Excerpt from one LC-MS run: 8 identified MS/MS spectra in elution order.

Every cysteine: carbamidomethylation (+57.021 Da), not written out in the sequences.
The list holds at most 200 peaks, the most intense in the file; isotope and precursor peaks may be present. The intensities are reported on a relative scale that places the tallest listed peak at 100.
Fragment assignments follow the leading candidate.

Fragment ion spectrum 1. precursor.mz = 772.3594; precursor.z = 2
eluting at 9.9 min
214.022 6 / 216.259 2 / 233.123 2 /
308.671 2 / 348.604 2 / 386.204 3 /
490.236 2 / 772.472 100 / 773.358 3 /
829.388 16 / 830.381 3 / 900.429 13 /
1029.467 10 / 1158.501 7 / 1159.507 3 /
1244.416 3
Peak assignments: 386.204 b4; 490.236 y6; 829.388 y11; 900.429 y12; 1029.467 y13; 1158.501 y14; 1159.507 y14 isotope
Call: SGAK(+42.01)EEAGPGGAGGGGSR
Confidence: 0.85
Formula: C60H98N22O26
Monoisotopic mass: 1542.7023 Da
Taxon: Homo sapiens

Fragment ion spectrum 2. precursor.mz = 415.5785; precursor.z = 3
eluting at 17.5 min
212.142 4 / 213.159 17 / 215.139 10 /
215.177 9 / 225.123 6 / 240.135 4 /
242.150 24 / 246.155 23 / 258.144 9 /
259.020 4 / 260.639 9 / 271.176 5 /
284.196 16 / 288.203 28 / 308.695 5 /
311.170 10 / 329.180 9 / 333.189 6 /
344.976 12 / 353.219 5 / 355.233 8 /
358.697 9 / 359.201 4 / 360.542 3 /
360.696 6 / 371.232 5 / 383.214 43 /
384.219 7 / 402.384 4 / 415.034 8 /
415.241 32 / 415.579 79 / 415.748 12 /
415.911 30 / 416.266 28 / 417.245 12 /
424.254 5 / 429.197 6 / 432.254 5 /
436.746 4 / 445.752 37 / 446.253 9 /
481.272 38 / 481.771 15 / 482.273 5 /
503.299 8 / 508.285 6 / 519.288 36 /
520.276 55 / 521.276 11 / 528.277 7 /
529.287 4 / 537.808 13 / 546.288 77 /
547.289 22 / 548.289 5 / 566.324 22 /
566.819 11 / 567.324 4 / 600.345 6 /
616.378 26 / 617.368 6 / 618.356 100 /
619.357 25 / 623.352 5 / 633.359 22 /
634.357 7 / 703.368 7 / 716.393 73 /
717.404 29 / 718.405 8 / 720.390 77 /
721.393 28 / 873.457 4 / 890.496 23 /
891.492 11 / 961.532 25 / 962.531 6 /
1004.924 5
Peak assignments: 240.135 int. K(+42.01)S-H2O; 242.150 int. AK(+42.01); 246.155 y2; 258.144 int. K(+42.01)S; 260.639 y4^2; 284.196 b3; 311.170 int. AK(+42.01)S-H2O; 329.180 int. AK(+42.01)S; 355.233 b4; 360.696 y6^2; 383.214 y3; 384.219 y3 isotope; 415.579 precursor^3; 415.911 precursor^3 isotope; 436.746 y7-H2O^2; 445.752 y7^2; 446.253 y7^2 isotope; 481.272 y8^2; 481.771 y8^2 isotope; 482.273 y8^2 2nd isotope; 508.285 int. K(+42.01)SIH; 520.276 y4; 521.276 y4 isotope; 537.808 y9^2; 566.324 y10^2; 633.359 y5; 634.357 y5 isotope; 703.368 y6-NH3; 720.390 y6; 721.393 y6 isotope; 890.496 y7; 891.492 y7 isotope; 961.532 y8; 962.531 y8 isotope
Call: LGLAK(+42.01)SIHHAR
Confidence: 0.99
Formula: C55H93N19O14
Monoisotopic mass: 1243.7149 Da
Taxon: Homo sapiens

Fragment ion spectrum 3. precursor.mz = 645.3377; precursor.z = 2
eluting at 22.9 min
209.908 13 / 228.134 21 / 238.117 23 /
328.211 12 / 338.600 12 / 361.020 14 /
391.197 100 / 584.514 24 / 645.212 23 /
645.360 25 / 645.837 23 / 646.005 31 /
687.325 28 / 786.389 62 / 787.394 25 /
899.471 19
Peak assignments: 228.134 int. GK(+42.01); 391.197 b3; 687.325 y6; 786.389 y7; 787.394 y7 isotope; 899.471 y8
Call: YGK(+42.01)IVGCSVHK
Confidence: 0.85
Formula: C57H92N16O16S
Monoisotopic mass: 1288.6598 Da

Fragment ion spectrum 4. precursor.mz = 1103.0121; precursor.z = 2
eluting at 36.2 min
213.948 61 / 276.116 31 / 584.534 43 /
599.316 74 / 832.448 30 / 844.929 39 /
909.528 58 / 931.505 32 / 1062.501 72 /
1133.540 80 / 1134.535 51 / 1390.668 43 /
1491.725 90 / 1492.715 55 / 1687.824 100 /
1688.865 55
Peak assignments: 276.116 int. SST; 599.316 y5; 1062.501 y10; 1133.540 y11; 1134.535 y11 isotope; 1390.668 y13; 1491.725 y14; 1687.824 y16
Call: GEDSEPVTSK(+42.01)ASSTSTPEPTR
Confidence: 0.90
Formula: C89H145N25O40
Monoisotopic mass: 2204.0081 Da
Taxon: Homo sapiens

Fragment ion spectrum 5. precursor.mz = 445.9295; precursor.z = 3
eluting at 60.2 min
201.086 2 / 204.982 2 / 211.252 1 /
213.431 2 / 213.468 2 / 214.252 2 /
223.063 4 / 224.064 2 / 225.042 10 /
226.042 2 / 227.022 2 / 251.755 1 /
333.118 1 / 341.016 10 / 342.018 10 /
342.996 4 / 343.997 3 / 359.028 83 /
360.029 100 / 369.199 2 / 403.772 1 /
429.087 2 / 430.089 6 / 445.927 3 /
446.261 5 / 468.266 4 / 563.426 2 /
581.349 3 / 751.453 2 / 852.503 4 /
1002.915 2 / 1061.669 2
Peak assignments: 369.199 y3; 445.927 precursor^3; 446.261 precursor^3 isotope; 468.266 y4; 581.349 y5; 751.453 y6; 852.503 y7
Call: LAAEVTK(+42.01)LVHGR
Confidence: 0.90
Formula: C59H102N18O17
Monoisotopic mass: 1334.7670 Da
Taxon: Homo sapiens

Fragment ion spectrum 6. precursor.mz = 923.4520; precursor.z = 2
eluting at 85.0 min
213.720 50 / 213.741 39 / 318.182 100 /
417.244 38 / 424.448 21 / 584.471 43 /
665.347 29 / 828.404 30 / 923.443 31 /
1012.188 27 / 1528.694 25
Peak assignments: 318.182 b2; 417.244 b3; 665.347 y5; 828.404 y6; 923.443 precursor^2; 1528.694 y12
Call: FK(+42.01)VESEQQYFEIEK
Confidence: 0.85
Formula: C85H124N18O28
Monoisotopic mass: 1844.8832 Da
Taxon: Homo sapiens

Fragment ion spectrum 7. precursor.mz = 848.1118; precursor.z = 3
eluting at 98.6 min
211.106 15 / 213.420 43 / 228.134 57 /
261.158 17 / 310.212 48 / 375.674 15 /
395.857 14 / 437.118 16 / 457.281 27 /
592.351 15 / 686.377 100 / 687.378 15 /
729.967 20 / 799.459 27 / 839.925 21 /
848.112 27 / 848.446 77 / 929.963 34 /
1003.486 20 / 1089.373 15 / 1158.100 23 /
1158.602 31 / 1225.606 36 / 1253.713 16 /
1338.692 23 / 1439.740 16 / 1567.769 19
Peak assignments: 211.106 b2-NH3; 228.134 b2; 261.158 int. IF; 310.212 int. PVI; 457.281 int. PVIF; 686.377 y6; 687.378 y6 isotope; 799.459 y7; 839.925 y15-NH3^2; 848.112 precursor^3; 848.446 precursor^3 isotope; 929.963 y16^2; 1158.100 y20^2; 1158.602 y20^2 isotope; 1225.606 y11; 1338.692 y12; 1439.740 y13
Call: GK(+42.01)PVIFYQQTLSDSHLPEEALK
Confidence: 0.90
Formula: C116H180N28O36
Monoisotopic mass: 2541.3115 Da
Taxon: Homo sapiens

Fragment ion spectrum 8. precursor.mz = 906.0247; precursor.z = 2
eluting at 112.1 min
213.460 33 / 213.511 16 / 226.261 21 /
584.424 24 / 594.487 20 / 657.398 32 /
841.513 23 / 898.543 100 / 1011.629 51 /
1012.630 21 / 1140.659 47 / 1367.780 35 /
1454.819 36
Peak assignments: 657.398 y5; 841.513 y7; 898.543 y8; 1011.629 y9; 1012.630 y9 isotope; 1140.659 y10; 1367.780 y12; 1454.819 y13
Call: VGISSGK(+42.01)EIGALLQQLR
Confidence: 0.90
Formula: C79H139N23O25
Monoisotopic mass: 1810.0312 Da
Taxon: Homo sapiens

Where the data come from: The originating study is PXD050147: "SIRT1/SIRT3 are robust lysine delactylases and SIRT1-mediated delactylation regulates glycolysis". Source species: Homo sapiens. Recorded for this sample: strain: HepG2; material: cells; health: hepatoblastoma; genotype: wild type; extract: lysine acetylation peptide enrichment (pan anti-Kac). Protein digestion was performed with trypsin. Fragmentation by HCD; spectra measured on Q Exactive HF.